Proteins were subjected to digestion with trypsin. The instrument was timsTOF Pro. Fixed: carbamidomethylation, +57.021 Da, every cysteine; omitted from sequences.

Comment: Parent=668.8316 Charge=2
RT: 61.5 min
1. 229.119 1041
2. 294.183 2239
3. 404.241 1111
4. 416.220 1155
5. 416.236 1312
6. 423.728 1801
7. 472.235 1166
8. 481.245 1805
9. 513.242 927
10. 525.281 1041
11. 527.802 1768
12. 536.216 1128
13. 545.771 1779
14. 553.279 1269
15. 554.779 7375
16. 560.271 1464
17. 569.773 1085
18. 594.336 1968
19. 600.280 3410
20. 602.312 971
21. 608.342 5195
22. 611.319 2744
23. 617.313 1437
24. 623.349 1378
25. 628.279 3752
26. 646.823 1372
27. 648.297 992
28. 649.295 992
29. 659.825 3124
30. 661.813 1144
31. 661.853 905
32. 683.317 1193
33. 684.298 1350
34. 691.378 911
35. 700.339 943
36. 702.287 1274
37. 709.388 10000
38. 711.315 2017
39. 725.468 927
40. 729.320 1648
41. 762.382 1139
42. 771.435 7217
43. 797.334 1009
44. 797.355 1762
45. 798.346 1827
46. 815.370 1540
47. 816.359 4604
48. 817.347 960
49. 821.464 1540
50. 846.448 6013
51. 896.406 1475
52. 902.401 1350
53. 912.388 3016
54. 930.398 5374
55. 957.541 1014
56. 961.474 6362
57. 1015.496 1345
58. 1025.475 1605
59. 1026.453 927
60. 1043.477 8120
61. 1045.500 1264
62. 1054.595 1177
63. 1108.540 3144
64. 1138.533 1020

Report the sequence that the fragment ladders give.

The precursor ion at m/z 668.8316 carries charge 2+, so its neutral mass is 1335.649 Da.

y series (read from the C-terminus; start 19.018, water plus a proton):
y2 294.183: +275.165 = maybe F + K; order not shown
y(n) 608.342: +314.159 = maybe K + W; order not shown
y(n) 709.388: +101.046 = T
y(n) 846.448: +137.060 = H
y(n) 961.474: +115.026 = D
y(n) 1108.540: +147.066 = F
Final y -> MH+: 228.12 = maybe D + L/I, or E + V; order not shown

The b ladder begins at 1.007 (a proton) and is read from the N-terminus:
b2 229.119: +228.112 = maybe D + L/I, or E + V, or M + P; order not shown
b(n) 628.279: +399.160 = an open gap
b(n) 729.320: +101.041 = T
b(n) 816.359: +87.039 = S
b(n) 930.398: +114.039 = N
b(n) 1043.477: +113.079 = L/I
(MH+ - H2O) less the final b ion: 275.17 = maybe F + K; order not shown

From these steps alone: [gap 228.112]FDHTSNL[gap 275.165]. Each L may be isoleucine.

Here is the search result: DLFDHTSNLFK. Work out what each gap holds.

- DL: calculated 228.111, observed 228.112
- FK: calculated 275.163, observed 275.165
Whole peptide: calculated 1335.646 Da, measured 1335.649.

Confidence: 0.99
Fragment ions: 709.388 [y6]; 1043.477 [b9]; 554.779 [y9^2]; 961.474 [y8]; 846.448 [y7]; 930.398 [b8]; 608.342 [y5]; 816.359 [b7]; 628.279 [b5]; 600.280 [a5]; 1108.540 [y9]; 659.825 [prec-H2O^2]; 912.388 [b8-H2O]; 611.319 [y10^2]; 294.183 [y2]; 711.315 [b6-H2O]; 798.346 [b7-H2O]; 481.245 [y8^2]; 423.728 [y7^2]; 545.771 [y9-H2O^2]; 729.320 [b6]; 1025.475 [b9-H2O]; 902.401 [a8]; 472.235 [y8-H2O^2]; 229.119 [b2]; 602.312 [y10-H2O^2]; 513.242 [b9-H2O^2]; 1026.453 [b9-NH3]; 691.378 [y6-H2O]